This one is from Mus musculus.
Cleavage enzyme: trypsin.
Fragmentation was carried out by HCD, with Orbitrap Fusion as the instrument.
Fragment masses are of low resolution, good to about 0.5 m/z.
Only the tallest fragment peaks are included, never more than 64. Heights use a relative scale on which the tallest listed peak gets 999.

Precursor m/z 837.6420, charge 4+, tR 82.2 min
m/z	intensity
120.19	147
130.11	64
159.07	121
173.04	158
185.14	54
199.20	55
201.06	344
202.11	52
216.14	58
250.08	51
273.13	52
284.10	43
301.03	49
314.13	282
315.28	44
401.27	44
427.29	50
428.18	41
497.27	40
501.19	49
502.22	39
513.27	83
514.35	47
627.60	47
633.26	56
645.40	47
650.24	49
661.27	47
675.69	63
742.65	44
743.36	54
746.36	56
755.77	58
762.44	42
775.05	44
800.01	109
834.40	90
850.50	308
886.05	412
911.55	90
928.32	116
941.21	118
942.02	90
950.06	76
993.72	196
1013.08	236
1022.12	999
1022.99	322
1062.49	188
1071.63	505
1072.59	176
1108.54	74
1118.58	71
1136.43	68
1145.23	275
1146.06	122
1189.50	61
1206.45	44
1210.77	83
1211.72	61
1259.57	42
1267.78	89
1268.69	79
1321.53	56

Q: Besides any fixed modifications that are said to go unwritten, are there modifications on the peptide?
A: Negative.

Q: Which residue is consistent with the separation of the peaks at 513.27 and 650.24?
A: Gap of 136.97 observed, consistent with residue mass 137.06 for histidine (H).

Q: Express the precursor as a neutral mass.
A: The neutral mass is 3346.539 Da, from (m/z − 1.00728) × 4.

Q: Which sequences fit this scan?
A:
1) AEILSNWNMFVGSQATNYGEDLTRHHDEL	99%

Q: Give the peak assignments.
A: [(120.19, "F immonium"), (159.07, "W immonium"), (173.04, "a2"), (201.06, "b2"), (314.13, "b3"), (427.29, "b4"), (513.27, "y4"), (650.24, "y5"), (661.27, "y11^2"), (800.01, "y13^2"), (850.50, "y14^2"), (886.05, "y15^2"), (911.55, "b8-NH3"), (928.32, "b8"), (941.21, "y16-H2O^2 or y16-NH3^2"), (950.06, "y16^2"), (993.72, "y17^2"), (1013.08, "y18-H2O^2"), (1022.12, "y18^2"), (1062.49, "y19-H2O^2"), (1071.63, "y19^2"), (1118.58, "y9-NH3"), (1145.23, "y20^2"), (1189.50, "b10-NH3"), (1206.45, "b10"), (1210.77, "y21^2"), (1267.78, "y22^2"), (1321.53, "y11")]